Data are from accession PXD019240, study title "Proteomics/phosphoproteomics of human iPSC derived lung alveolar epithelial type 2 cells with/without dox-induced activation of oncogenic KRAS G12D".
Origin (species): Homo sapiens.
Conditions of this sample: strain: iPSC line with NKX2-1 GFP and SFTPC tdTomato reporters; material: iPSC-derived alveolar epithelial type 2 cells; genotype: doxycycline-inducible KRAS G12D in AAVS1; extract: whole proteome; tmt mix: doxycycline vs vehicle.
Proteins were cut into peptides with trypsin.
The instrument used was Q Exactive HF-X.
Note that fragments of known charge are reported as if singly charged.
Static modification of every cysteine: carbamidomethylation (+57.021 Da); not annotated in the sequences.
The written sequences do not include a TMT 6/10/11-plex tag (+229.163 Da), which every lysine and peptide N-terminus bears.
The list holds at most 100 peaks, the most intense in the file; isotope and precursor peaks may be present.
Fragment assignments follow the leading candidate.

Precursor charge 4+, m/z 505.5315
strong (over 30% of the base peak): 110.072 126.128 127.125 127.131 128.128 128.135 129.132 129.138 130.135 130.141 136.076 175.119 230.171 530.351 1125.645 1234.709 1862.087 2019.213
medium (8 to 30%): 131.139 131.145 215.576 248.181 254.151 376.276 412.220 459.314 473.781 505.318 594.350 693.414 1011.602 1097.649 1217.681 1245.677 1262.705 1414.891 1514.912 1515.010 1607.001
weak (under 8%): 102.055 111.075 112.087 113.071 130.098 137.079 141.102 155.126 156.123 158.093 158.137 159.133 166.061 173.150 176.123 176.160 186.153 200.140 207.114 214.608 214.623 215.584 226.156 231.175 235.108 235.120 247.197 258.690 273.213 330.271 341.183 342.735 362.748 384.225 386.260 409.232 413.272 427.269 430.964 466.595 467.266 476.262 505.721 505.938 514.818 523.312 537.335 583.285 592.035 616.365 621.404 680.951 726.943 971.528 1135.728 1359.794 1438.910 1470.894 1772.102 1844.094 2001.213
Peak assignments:
376.28,y1 +K
523.31,y2 +M(ox)
594.35,y3 +A
362.75,b2^2 +HK
427.27,b3^2 +E
1011.60,b5 +TG
1125.65,b6 +N
1262.71,b7 +H
459.31,y2-CH4SO
530.35,y3-CH4SO
693.41,y4-CH4SO
1245.68,b7-NH3
1097.65,a6
1234.71,a7
102.06,Imm-E
110.07,Imm-H
136.08,Imm-Y
230.17,tag ion
126.13,reporter ion
127.13,reporter ion
127.13,reporter ion
128.13,reporter ion
128.14,reporter ion
129.13,reporter ion
129.14,reporter ion
130.14,reporter ion
130.14,reporter ion
131.14,reporter ion
131.15,reporter ion
111.08,Imm-H M+1
137.08,Imm-Y M+1
231.18,tag ion M+1
First choice: HKETGNHYAM(ox)K
Probability correct: 99%
Calculated mass: 2018.0976 Da | Explained intensity: 64% | Bonds covered: 8 of 10 | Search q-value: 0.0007 | From protein: cAMP-dependent protein kinase catalytic subunit alpha (PRKACA, P17612) | Location: 63-73 | Neutral mass: 2018.097 Da | Residues the ladder does not order: H1-K2, T4-G5